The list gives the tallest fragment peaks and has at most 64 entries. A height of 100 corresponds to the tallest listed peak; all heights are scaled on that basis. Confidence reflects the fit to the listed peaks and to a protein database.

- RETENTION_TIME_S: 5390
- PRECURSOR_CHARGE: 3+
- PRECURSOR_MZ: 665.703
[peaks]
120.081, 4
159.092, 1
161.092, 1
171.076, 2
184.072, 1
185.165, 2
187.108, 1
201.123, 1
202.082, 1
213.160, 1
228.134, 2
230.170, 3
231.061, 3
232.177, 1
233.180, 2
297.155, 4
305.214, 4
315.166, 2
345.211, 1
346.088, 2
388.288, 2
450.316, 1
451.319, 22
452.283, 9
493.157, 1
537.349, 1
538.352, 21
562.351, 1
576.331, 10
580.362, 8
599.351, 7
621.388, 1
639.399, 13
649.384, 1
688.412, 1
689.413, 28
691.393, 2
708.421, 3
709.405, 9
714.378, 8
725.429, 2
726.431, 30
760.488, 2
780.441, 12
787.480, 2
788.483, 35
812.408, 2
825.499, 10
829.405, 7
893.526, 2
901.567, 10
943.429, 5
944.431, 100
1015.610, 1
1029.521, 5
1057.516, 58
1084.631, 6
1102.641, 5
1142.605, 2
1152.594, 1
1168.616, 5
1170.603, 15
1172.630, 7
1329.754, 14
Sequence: [+304.2071]-FFDDDLLVSTSK[+304.2071]
Estimated probability: 0.99
Not ruled out: -
PTMs: a TMTpro tag on the N-terminus and a TMTpro tag on K12
Monoisotopic mass: 1994.0858 Da
Matched intensity: 65%
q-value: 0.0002
Precursor neutral mass: 1994.087 Da
Order taken from the database: none
What each peak is: imm. F = 120.081; int LV-CO = 185.165; int VS = 187.108; int LV = 213.160; int DD = 231.061; cleaved tag = 305.214; int DDD = 346.088; y1 = 451.319; b1 = 452.283; int FDDD = 493.157; y2 = 538.352; b2 = 599.351; y3-H2O = 621.388; y3 = 639.399; y4-H2O = 708.421; y4-NH3 = 709.405; b3 = 714.378; y4 = 726.431; y5 = 825.499; b4 = 829.405; b5 = 944.431; a6 = 1029.521; b6 = 1057.516; a7 = 1142.605; b7-H2O = 1152.594; b7 = 1170.603
Probable co-eluting peptide: [+304.2071]-GVDLVLNSLAEEK[+304.2071] (3+), giving b3 = 576.331; y2 = 580.362; b4 = 689.413; y4 = 780.441; b5 = 788.483; y5 = 893.526; b6 = 901.567; b7 = 1015.610; b8 = 1102.641

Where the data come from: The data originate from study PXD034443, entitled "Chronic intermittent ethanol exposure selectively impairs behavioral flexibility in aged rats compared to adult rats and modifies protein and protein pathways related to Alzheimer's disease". Sample source (organism): Rattus norvegicus. Peptides were produced with trypsin as the protease. Which instrument? Q Exactive HF.